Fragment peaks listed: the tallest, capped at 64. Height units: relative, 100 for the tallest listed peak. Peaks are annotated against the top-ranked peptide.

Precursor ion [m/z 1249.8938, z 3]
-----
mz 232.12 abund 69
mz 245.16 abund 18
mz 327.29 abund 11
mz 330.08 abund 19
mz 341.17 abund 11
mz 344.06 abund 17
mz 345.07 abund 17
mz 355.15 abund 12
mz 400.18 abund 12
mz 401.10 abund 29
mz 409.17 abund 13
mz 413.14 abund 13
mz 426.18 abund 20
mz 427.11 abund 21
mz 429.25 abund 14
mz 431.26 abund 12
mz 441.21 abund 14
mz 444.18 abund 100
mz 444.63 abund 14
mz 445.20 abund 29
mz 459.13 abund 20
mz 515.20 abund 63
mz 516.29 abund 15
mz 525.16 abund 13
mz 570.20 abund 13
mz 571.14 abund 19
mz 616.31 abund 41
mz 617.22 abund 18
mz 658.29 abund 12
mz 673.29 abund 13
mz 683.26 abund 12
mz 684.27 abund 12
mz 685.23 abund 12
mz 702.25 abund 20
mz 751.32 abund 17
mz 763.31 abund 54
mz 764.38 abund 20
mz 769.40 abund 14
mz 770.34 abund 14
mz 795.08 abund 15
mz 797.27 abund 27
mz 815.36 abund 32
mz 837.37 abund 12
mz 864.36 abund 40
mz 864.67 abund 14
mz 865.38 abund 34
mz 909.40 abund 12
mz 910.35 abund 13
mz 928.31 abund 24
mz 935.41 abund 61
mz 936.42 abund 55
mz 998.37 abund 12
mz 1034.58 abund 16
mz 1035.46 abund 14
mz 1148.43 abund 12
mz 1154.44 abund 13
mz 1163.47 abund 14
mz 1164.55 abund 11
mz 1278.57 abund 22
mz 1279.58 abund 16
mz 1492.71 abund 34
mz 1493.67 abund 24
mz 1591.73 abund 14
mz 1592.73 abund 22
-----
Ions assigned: 444.18 = y4 | 232.12 = y2 | 515.20 = y5 | 935.41 = y9 | 763.31 = y7 | 616.31 = y6 | 864.36 = y8 | 1492.71 = y14 | 815.36 = b8 | 797.27 = b8-H2O | 928.31 = b9 | 1493.67 = y14 iso1 | 1278.57 = y12 | 427.11 = y4-NH3 | 764.38 = y7 iso1 | 426.18 = y4-H2O | 702.25 = b7 | 330.08 = a3 or y3-NH3 | 245.16 = b2 | 1279.58 = y12 iso1 | 1034.58 = y10 | 516.29 = y5 iso1 | 1591.73 = y15 | 1163.47 = y11 | 1154.44 = b11-NH3 | 910.35 = b9-H2O | 685.23 = b7-NH3 | 1164.55 = y11 iso1
Putative peptide: EDLN[Deamidated]GDGIINEGEQDIDGDGVVDVDEVATFTAPDGR
Certainty: likely
Neutral mass: 3746.660 Da

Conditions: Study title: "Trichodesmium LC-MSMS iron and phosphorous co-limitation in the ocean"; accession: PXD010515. The sample is from Trichodesmium erythraeum IMS101. Recorded for this sample: strain: IMS101. Digestion of the proteins employed trypsin. MS instrument: Orbitrap Fusion. MS2 resolution: low (0.5 m/z tolerance).